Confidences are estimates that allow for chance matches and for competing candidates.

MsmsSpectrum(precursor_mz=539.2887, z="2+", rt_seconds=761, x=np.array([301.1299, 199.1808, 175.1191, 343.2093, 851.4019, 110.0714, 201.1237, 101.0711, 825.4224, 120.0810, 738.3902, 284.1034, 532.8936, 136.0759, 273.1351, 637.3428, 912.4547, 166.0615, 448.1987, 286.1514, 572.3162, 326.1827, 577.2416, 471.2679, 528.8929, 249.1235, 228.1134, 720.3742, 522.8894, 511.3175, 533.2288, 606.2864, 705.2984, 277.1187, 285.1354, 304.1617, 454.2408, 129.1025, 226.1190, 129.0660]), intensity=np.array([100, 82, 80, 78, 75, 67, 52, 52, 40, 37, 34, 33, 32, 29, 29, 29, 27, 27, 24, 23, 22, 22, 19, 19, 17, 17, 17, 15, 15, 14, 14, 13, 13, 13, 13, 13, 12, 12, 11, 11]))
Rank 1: LIGGGNNYAAK
Confidence in the match: tentative
Annotation: 851.4019 = y9; 129.1025 = y1-H2O; 201.1237 = y2-NH3; 199.1808 = a2; 136.0759 = imm Y

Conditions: The peptides come from proteins digested with trypsin. Fragmentation used: HCD.